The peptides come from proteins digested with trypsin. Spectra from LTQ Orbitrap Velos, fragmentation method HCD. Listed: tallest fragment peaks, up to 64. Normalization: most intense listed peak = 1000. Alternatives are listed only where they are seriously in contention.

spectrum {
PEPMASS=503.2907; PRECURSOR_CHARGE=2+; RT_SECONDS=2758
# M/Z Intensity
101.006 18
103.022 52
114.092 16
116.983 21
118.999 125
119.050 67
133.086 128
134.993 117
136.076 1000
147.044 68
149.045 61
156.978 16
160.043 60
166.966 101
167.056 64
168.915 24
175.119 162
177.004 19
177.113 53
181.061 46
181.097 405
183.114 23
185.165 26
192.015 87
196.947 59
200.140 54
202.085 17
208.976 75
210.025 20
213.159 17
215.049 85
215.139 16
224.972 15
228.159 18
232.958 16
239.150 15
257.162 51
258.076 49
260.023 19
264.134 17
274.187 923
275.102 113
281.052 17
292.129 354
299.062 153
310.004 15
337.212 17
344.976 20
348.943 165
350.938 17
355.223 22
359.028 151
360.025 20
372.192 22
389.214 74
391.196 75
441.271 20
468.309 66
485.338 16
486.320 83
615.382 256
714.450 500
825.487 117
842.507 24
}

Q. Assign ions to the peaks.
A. {"136.076": "imm. Y", "175.119": "y1", "185.165": "VI-CO internal", "213.159": "VI internal", "257.162": "y2-NH3", "264.134": "a2", "274.187": "y2", "275.102": "b2-NH3", "292.129": "b2", "391.196": "b3", "441.271": "VEVI internal", "615.382": "y5", "714.450": "y6", "825.487": "y7-NH3", "842.507": "y7"}

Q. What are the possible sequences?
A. YQVEVIVR
P(correct): 0.99
Could also be: none close

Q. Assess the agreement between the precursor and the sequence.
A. The theoretical value, m/z 503.2900, yields a relative error of +1.4 ppm.

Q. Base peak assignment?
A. The identity of the m/z 136.076 peak is imm. Y: the immonium ion of tyrosine.

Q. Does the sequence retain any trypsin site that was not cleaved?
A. No missed sites.

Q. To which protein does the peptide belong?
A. Taste receptor type 1 member 1 (Tas1r1, Q99PG6), residues 195 to 202.